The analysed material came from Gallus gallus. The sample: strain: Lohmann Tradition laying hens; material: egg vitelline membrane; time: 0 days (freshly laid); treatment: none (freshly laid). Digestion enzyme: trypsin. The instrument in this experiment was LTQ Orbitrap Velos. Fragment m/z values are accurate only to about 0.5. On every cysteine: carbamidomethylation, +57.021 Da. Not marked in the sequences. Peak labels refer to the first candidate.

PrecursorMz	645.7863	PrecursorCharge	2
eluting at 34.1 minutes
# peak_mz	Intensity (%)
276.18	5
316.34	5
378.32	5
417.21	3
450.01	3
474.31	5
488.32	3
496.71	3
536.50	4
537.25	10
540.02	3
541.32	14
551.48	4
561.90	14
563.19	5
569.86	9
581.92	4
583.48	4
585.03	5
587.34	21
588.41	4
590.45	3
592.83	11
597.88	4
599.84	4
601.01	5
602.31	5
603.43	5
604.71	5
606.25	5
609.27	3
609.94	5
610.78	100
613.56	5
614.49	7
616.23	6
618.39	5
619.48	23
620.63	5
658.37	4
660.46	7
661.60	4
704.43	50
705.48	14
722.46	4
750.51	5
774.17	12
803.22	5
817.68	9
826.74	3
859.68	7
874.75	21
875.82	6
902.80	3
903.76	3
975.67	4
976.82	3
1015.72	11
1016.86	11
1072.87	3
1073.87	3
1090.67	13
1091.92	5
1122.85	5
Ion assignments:
| m/z | ion |
|---|---|
| 378.32 | y_3 |
| 541.32 | y_4 |
| 704.43 | y_5 |
| 817.68 | y_6 |
| 874.75 | y_7 |
| 975.67 | y_8 |
| 1090.67 | y_9 |
| 316.34 | b_3 |
| 417.21 | b_4 |
| 474.31 | b_5 |
| 587.34 | b_6 |
| 750.51 | b_7 |
| 588.41 | b_6 isotope |
| 705.48 | y_5 isotope |
| 875.82 | y_7 isotope |
Peptide: AEDTGIYYCAK
Chance of being right: 0.99
Chemical formula: C56H83N13O20S
Calculated mass: 1289.5598 Da
Error: -1.4 ppm
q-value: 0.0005